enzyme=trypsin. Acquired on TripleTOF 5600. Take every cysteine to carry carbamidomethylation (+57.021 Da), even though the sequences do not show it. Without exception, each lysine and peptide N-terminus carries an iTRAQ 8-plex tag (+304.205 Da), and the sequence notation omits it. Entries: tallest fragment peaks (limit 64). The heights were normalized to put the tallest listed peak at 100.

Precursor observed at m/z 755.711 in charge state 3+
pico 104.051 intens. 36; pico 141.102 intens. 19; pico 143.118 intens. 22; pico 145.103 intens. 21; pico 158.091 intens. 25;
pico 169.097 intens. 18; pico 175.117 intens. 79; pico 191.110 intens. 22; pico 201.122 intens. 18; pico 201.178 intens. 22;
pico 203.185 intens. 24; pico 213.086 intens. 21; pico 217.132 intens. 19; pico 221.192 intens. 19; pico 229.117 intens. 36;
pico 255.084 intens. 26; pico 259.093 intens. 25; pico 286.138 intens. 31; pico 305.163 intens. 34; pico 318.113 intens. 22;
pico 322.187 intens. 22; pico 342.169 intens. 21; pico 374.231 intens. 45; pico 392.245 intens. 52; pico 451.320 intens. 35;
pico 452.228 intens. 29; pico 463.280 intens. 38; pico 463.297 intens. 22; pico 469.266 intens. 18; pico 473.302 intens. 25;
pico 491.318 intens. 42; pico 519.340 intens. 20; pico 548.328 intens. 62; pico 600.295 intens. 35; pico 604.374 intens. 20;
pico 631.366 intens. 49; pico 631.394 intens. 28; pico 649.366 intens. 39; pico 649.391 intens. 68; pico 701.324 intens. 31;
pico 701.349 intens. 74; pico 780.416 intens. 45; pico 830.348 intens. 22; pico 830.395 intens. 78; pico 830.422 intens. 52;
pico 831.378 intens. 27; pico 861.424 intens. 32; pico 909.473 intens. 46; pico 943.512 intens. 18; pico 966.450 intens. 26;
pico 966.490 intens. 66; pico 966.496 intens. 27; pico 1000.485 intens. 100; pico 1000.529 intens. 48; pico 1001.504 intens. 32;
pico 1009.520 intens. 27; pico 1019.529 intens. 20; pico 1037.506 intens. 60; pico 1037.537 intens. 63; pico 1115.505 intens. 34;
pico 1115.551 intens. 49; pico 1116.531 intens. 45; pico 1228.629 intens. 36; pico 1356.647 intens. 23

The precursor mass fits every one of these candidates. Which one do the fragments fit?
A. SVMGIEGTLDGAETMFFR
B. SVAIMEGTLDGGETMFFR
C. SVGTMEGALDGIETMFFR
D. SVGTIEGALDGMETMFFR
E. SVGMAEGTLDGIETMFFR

Select C (SVGTMEGALDGIETMFFR).

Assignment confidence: 99%
Ions assigned: immonium M at 104.051; y1-NH3 at 158.091; y1 at 175.117; int(LD-CO) at 201.122; int(LD) at 229.117; int(LDG) at 286.138; y2-NH3 at 305.163; int(MEG) at 318.113; y2 at 322.187; y5-H2O++ at 342.169; b1 at 392.245; y3-NH3 at 452.228; b2-H2O at 473.302; b2 at 491.318; b3 at 548.328; y4 at 600.295; b4-H2O at 631.366; b4 at 649.391; y5 at 701.349; b5 at 780.416; y6 at 830.395; b6 at 909.473; b7 at 966.490; y8 at 1000.485; b8-H2O at 1019.529; b8 at 1037.537; y9 at 1115.505; y12 at 1356.647